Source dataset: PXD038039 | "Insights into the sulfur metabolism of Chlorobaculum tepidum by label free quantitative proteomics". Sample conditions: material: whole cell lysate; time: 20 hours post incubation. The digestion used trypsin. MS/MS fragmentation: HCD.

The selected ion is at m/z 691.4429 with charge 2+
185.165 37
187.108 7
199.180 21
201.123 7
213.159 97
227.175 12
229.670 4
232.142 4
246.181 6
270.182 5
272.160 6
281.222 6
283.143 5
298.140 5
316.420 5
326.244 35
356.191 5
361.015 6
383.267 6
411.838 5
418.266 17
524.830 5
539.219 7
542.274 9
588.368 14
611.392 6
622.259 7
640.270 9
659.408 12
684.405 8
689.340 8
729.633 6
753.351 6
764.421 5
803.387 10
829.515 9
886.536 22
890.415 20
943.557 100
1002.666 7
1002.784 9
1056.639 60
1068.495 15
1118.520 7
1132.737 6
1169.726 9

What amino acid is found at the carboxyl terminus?
Lysine [K].

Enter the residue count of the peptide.
Its length is 15 residues.

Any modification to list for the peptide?
None to report.

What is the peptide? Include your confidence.
VLIIGGGLAGLTAVK
Estimated probability: 99%

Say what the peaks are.
y(11) = 943.557, b(2) = 213.159, y(12) = 1056.639, a(2) = 185.165, b(3) = 326.244, y(10) = 886.536, LI-CO internal = 199.180, y(4) = 418.266, y(6) = 588.368, y(7) = 659.408, LI internal = 227.175, y(9) = 829.515, y(13) = 1169.726, GLT internal = 272.160, y(2) = 246.181
Further peaks fit a co-eluting peptide: HGNTETISLDISNFYFGR/3 at m/z 691.00, with y(2) = 232.142, b(5) = 539.219, y(4) = 542.274, b(6) = 640.270, y(5) = 689.340, b(7) = 753.351, y(6) = 803.387, y(7) = 890.415, b(10) = 1068.495, y(9) = 1118.520